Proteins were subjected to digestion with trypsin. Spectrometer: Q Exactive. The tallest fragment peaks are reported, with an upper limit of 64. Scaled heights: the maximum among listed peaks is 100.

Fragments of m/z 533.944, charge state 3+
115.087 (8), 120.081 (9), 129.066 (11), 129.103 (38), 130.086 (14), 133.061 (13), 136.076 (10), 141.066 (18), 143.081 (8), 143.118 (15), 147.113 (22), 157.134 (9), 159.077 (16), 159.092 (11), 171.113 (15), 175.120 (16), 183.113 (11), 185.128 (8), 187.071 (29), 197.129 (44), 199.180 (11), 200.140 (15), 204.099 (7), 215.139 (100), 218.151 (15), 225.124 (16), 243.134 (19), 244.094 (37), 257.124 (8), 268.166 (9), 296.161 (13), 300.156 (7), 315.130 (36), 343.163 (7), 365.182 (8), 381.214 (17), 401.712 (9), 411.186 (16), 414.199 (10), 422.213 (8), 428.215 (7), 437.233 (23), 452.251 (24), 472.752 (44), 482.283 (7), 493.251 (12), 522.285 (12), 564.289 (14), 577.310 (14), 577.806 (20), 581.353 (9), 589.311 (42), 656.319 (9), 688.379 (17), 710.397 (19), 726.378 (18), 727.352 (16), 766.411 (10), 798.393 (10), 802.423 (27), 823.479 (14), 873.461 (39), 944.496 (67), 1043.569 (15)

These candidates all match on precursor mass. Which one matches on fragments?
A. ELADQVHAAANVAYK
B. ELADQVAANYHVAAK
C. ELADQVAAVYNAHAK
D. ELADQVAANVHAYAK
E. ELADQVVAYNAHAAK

Selected: D, ELADQVAANVHAYAK.

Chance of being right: 99%
What each peak is:
mz,ion
215.14,a2
944.50,y9
472.75,y9++
589.31,y5
873.46,y8
129.10,y1-H2O
244.09,int. DQ
315.13,int. ADQ
187.07,int. AD
802.42,y7
452.25,y4
437.23,y8++
147.11,y1
577.81,y11-NH3++
243.13,b2
688.38,y6
381.21,y3
411.19,b4-H2O
159.08,int. AD-CO
225.12,b2-H2O
1043.57,y10
218.15,y2
143.12,int. VA-CO
171.11,int. VA
200.14,y2-H2O
130.09,y1-NH3
296.16,b3-H2O
522.29,y10++
798.39,b8
414.20,int. ADQV
136.08,imm(Y)
157.13,int. LA-CO
656.32,b6
401.71,y7++
115.09,int. AA-CO
143.08,int. AA
422.21,int. ANVH
257.12,int. AAN
185.13,int. LA
428.22,int. LADQ
300.16,int. LAD
343.16,int. DQV